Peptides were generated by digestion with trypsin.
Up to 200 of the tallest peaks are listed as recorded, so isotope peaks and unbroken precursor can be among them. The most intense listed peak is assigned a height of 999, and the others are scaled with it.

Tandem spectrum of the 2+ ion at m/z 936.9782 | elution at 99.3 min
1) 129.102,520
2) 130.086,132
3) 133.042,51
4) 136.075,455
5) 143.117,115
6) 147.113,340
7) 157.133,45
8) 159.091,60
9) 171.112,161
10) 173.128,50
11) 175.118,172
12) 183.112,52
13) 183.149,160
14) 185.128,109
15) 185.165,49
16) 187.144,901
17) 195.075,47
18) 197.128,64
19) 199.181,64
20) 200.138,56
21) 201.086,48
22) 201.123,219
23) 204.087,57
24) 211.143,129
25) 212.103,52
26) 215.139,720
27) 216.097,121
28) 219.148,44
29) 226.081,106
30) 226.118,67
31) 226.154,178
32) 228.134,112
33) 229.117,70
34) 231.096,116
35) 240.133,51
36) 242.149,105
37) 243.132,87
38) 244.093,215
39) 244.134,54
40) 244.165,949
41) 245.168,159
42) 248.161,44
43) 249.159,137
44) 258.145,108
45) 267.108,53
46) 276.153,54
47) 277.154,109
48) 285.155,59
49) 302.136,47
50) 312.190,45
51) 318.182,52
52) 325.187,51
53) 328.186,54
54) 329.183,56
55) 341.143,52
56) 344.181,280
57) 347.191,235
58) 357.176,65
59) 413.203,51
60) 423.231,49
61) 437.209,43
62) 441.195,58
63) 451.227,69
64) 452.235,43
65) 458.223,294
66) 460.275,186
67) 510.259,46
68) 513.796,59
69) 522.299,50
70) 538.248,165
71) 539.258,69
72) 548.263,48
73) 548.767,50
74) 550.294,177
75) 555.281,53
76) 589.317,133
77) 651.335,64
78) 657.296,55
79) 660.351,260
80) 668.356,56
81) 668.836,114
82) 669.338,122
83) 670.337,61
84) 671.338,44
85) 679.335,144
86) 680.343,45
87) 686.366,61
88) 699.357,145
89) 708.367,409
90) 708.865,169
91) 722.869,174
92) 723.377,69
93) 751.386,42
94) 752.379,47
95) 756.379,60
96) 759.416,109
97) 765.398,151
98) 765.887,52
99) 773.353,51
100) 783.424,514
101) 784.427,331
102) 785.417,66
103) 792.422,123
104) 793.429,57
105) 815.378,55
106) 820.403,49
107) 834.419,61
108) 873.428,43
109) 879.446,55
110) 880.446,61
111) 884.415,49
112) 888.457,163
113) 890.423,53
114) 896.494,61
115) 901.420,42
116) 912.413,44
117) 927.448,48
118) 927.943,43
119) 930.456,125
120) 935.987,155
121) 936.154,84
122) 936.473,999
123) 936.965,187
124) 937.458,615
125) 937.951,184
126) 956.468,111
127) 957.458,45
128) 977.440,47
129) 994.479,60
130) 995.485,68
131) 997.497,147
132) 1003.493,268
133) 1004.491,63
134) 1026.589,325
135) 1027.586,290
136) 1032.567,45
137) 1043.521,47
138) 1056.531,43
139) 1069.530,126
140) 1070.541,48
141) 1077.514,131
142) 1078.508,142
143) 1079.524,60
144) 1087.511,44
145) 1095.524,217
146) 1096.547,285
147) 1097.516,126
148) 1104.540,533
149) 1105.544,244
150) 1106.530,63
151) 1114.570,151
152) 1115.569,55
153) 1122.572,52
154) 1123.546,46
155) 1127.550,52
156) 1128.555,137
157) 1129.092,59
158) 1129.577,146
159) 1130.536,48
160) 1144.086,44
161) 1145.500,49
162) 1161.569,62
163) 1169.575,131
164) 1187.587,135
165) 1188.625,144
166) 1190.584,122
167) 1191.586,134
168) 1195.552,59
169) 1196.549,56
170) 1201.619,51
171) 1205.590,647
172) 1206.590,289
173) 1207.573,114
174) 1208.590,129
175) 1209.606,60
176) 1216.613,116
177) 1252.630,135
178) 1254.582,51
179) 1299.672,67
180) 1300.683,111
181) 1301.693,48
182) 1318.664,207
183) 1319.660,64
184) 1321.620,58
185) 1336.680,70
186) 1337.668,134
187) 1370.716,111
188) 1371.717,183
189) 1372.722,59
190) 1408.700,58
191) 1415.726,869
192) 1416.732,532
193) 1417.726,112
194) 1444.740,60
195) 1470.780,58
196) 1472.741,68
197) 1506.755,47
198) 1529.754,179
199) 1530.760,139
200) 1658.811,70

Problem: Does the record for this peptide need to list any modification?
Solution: No modifications to list.

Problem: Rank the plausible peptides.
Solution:
#1 TLENPLTTDEVAEIAEK (confidence 0.99)

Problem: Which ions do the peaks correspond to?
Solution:
m/z 187.144: a2
m/z 1415.726: y13
m/z 215.139: b2
m/z 1205.590: y11
m/z 1104.540: y10
m/z 1416.732: y13 13C
m/z 129.102: y1-H2O
m/z 708.367: y13^2
m/z 147.113: y1
m/z 458.223: b4
m/z 1206.590: y11 13C
m/z 344.181: b3
m/z 1003.493: y9
m/z 660.351: y6
m/z 1105.544: y10 13C
m/z 347.191: y3
m/z 201.123: int EV-CO
m/z 244.093: int EN
m/z 1318.664: y12
m/z 460.275: y4
m/z 1529.754: y14
m/z 708.865: y13^2 13C
m/z 538.248: b5-NH3
m/z 888.457: y8
m/z 171.112: int VA
m/z 183.149: int PL-CO
m/z 765.398: y14^2
m/z 699.357: y13-H2O^2
m/z 1530.760: y14 13C
m/z 1187.587: y11-H2O
m/z 589.317: y5
m/z 130.086: y1-NH3
m/z 211.143: int PL
m/z 216.097: int EN-CO
m/z 143.117: int VA-CO
m/z 1417.726: y13 13C2
m/z 185.128: int IA
m/z 759.416: y7
m/z 258.145: y2-H2O
m/z 226.081: int EN-H2O
m/z 243.132: int LE
m/z 229.117: int EV
m/z 1658.811: y15
m/z 357.176: int LEN
m/z 1319.660: y12 13C
m/z 651.335: b6-NH3
m/z 197.128: b2-H2O
m/z 1004.491: y9 13C
m/z 756.379: y14-H2O^2
m/z 441.195: b4-NH3
m/z 329.183: y3-H2O
m/z 668.356: b6
m/z 276.153: y2
m/z 555.281: b5
m/z 212.103: int NP
m/z 341.143: int ENP
m/z 325.187: int NPL
m/z 201.086: int AE
m/z 752.379: b7-NH3
m/z 312.190: int PLT
m/z 157.133: int IA-CO
m/z 1087.511: y10-NH3
m/z 751.386: b7-H2O

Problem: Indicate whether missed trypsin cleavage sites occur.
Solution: No missed cleavages.